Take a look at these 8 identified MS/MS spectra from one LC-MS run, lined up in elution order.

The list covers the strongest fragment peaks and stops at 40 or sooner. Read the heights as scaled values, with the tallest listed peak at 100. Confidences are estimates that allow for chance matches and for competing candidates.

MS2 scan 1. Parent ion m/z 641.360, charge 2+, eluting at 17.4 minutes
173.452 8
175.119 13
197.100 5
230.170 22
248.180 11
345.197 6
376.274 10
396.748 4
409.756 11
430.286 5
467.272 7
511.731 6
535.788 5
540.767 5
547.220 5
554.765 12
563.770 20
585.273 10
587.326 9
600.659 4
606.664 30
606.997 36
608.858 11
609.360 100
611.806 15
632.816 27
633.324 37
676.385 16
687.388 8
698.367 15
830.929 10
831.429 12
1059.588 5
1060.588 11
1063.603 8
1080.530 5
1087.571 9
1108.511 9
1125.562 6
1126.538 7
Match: [+229.1629]-DLEAM[+15.9949]TK[+229.1629]
Chance of being right: 90%
Modified residues: a TMT 6/10/11-plex tag on the N-terminus, oxidation on M5 and a TMT 6/10/11-plex tag on K7 | Share of listed intensity explained: 27% | Order not fixed by the main ion series: L2-E3, A4-T6
Explained peaks:
m/z 230.17: whole tag
m/z 345.20: b1
m/z 376.27: y1
m/z 430.29: a2
m/z 587.33: b3
m/z 609.36: precursor-CH4SO++

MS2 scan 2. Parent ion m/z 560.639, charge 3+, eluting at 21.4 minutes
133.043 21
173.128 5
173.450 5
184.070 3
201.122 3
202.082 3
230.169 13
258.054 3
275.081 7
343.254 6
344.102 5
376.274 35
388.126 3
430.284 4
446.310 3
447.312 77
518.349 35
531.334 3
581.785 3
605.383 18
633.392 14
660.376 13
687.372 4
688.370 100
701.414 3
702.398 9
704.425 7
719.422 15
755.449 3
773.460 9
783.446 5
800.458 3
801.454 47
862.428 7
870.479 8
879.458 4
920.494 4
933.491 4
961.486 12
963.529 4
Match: [+229.1629]-ISEEIC[+57.0215]NSAAK[+229.1629]
Chance of being right: 99%
Modified residues: a TMT 6/10/11-plex tag on the N-terminus, carbamidomethylation on C6 and a TMT 6/10/11-plex tag on K11 | Share of listed intensity explained: 85% | Order not fixed by the main ion series: none
Explained peaks:
m/z 133.04: imm. C(cam)
m/z 184.07: int NS-H2O
m/z 202.08: int NS
m/z 230.17: whole tag
m/z 275.08: int C[+57.0215]N
m/z 343.25: b1
m/z 376.27: y1
m/z 430.28: b2
m/z 447.31: y2
m/z 518.35: y3
m/z 531.33: a3
m/z 605.38: y4
m/z 660.38: a4
m/z 688.37: b4
m/z 701.41: y5-H2O
m/z 702.40: y5-NH3
m/z 719.42: y5
m/z 773.46: a5
m/z 783.45: b5-H2O
m/z 801.45: b5
m/z 862.43: y6-NH3
m/z 879.46: y6
m/z 933.49: a6
m/z 961.49: b6

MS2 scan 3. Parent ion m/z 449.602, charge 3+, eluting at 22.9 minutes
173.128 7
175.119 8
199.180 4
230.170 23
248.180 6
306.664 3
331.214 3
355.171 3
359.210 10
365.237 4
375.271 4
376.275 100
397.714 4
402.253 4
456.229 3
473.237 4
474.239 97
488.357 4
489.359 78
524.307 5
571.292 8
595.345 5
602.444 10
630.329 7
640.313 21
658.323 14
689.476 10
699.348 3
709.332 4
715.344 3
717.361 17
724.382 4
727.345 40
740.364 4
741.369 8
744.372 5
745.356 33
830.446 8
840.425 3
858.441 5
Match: [+229.1629]-EDPSSLIK[+229.1629]
Chance of being right: 99%
Modified residues: a TMT 6/10/11-plex tag on the N-terminus and a TMT 6/10/11-plex tag on K8 | Share of listed intensity explained: 84% | Order not fixed by the main ion series: none
Explained peaks:
m/z 230.17: whole tag
m/z 331.21: a1
m/z 359.21: b1
m/z 376.28: y1
m/z 456.23: b2-H2O
m/z 474.24: b2
m/z 489.36: y2
m/z 571.29: b3
m/z 602.44: y3
m/z 630.33: a4
m/z 640.31: b4-H2O
m/z 658.32: b4
m/z 689.48: y4
m/z 717.36: a5
m/z 727.35: b5-H2O
m/z 745.36: b5
m/z 830.45: a6
m/z 840.43: b6-H2O
m/z 858.44: b6

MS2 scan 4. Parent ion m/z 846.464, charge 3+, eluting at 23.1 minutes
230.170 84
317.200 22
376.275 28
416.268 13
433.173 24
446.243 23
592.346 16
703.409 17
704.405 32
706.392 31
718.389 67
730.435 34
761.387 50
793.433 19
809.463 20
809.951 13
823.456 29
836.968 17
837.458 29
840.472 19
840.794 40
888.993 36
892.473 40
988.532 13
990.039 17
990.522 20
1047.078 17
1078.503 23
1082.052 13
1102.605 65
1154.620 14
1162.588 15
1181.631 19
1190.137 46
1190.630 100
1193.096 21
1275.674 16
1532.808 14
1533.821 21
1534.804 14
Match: [+229.1629]-SEISDSTEK[+229.1629]PIWNSEK[+229.1629]
Chance of being right: 99%
Modified residues: a TMT 6/10/11-plex tag on the N-terminus, a TMT 6/10/11-plex tag on K9 and a TMT 6/10/11-plex tag on K16 | Share of listed intensity explained: 60% | Order not fixed by the main ion series: S4-D5, S6-E8, S14-E15
Explained peaks:
m/z 230.17: whole tag
m/z 317.20: b1
m/z 376.28: y1
m/z 446.24: b2
m/z 592.35: y3
m/z 706.39: y4
m/z 718.39: b9++
m/z 730.44: y8++
m/z 761.39: b5
m/z 823.46: b11++
m/z 836.97: y10-NH3++
m/z 840.47: precursor-H2O+++
m/z 840.79: precursor-NH3+++
m/z 888.99: y11++
m/z 892.47: y5
m/z 988.53: y6-NH3
m/z 990.04: y13++
m/z 1078.50: b8
m/z 1102.61: y7
m/z 1532.81: b10
m/z 1533.82: b10 13C

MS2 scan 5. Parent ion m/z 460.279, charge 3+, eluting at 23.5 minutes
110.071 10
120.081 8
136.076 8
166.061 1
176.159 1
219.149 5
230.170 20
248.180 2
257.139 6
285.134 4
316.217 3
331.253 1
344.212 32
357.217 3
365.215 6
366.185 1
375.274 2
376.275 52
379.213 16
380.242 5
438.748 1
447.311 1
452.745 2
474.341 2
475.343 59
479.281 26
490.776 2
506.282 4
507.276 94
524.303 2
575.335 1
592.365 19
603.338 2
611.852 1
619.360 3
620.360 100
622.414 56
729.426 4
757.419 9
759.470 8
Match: [+229.1629]-NYLHFVK[+229.1629]
Chance of being right: 99%
Modified residues: a TMT 6/10/11-plex tag on the N-terminus and a TMT 6/10/11-plex tag on K7 | Share of listed intensity explained: 93% | Order not fixed by the main ion series: none
Explained peaks:
m/z 110.07: imm. H
m/z 120.08: imm. F
m/z 136.08: imm. Y
m/z 230.17: whole tag
m/z 257.14: int HF-CO
m/z 285.13: int HF
m/z 316.22: a1
m/z 344.21: b1
m/z 376.28: y1
m/z 379.21: b4++
m/z 380.24: y4++
m/z 452.75: b5++
m/z 475.34: y2
m/z 479.28: a2
m/z 507.28: b2
m/z 592.37: a3
m/z 603.34: b3-NH3
m/z 620.36: b3
m/z 622.41: y3
m/z 729.43: a4
m/z 757.42: b4
m/z 759.47: y4

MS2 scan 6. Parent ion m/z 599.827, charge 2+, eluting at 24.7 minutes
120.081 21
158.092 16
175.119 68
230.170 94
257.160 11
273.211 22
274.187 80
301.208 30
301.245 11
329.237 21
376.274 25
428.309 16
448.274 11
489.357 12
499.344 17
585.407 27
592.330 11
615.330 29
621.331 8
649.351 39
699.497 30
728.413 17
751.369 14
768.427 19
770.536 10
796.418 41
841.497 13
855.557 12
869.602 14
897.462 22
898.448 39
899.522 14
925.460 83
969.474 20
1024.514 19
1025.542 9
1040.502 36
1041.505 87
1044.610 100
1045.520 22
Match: [+229.1629]-AFGSGFEVR
Chance of being right: 99%
Modified residues: a TMT 6/10/11-plex tag on the N-terminus | Share of listed intensity explained: 52% | Order not fixed by the main ion series: G3-S4
Explained peaks:
m/z 120.08: imm. F
m/z 158.09: y1-NH3
m/z 175.12: y1
m/z 230.17: whole tag
m/z 257.16: y2-NH3
m/z 273.21: a1
m/z 274.19: y2
m/z 301.21: b1
m/z 448.27: b2
m/z 592.33: b4
m/z 649.35: b5
m/z 751.37: y7
m/z 768.43: a6
m/z 796.42: b6
m/z 897.46: a7
m/z 898.45: y8
m/z 925.46: b7

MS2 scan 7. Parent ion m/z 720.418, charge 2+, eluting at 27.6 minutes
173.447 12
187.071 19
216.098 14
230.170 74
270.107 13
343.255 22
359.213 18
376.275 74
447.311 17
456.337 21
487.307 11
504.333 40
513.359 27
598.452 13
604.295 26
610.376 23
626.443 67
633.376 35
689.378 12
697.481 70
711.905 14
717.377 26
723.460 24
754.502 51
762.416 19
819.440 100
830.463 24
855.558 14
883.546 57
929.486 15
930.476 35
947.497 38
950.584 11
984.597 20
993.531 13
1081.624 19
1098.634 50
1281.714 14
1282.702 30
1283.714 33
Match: [+229.1629]-EMNILYAK[+229.1629]
Chance of being right: 99%
Modified residues: a TMT 6/10/11-plex tag on the N-terminus and a TMT 6/10/11-plex tag on K8 | Share of listed intensity explained: 30% | Protein: Probable glutathione peroxidase 3, mitochondrial (GPX3, O22850) | Order not fixed by the main ion series: none
Explained peaks:
m/z 230.17: whole tag
m/z 359.21: b1
m/z 376.28: y1
m/z 447.31: y2
m/z 604.30: b3
m/z 610.38: y3
m/z 711.91: precursor-NH3++
m/z 717.38: b4
m/z 723.46: y4
m/z 830.46: b5
m/z 950.58: y6
m/z 993.53: b6
m/z 1081.62: y7
Probable co-eluting peptide: [+229.1629]-LIGLAGETNIQGEEQK[+229.1629]/3 at m/z 720.08, with b2 456.34, y2 504.33, b3 513.36, b4 626.44, y3 633.38, b5 697.48, b6 754.50, y4 762.42, y5 819.44, b7 883.55, y6 947.50, b8 984.60, b9 1098.63

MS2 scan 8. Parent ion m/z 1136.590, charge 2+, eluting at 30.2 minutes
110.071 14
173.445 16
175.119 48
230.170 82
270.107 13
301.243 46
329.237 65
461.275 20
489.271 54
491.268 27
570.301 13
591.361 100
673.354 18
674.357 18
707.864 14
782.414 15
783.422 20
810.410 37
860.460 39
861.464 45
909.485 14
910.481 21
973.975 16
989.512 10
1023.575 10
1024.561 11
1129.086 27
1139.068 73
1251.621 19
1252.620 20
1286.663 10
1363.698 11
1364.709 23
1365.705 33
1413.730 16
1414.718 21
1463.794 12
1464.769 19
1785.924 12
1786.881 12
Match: [+229.1629]-VC[+57.0215]PSHVLDFQPGDAFVVR
Chance of being right: 90%
Modified residues: a TMT 6/10/11-plex tag on the N-terminus and carbamidomethylation on C2 | Share of listed intensity explained: 53% | Order not fixed by the main ion series: P3-S4, L7-Q10, P11-D13, A14-V17
Explained peaks:
m/z 110.07: imm. H
m/z 175.12: y1
m/z 230.17: whole tag
m/z 270.11: int PGD
m/z 301.24: a1
m/z 329.24: b1
m/z 461.28: a2
m/z 489.27: b2
m/z 591.36: y5
m/z 673.35: b4
m/z 782.41: a5
m/z 810.41: b5
m/z 860.46: y8
m/z 909.49: b6
m/z 1363.70: y12

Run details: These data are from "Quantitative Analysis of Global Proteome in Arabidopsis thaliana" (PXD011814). Organism of origin: Arabidopsis thaliana. Liquid nitrogen grinding, urea lysis, TCA precipitation, trypsin digestion, TMT 6-plex labelling, high pH RP-HPLC into 18 fractions, nanoLC-MS/MS on Q Exactive with EASY-nLC 1000. The sample: material: seedling. Proteins were proteolysed with trypsin. How were the spectra acquired? On Q Exactive, using HCD.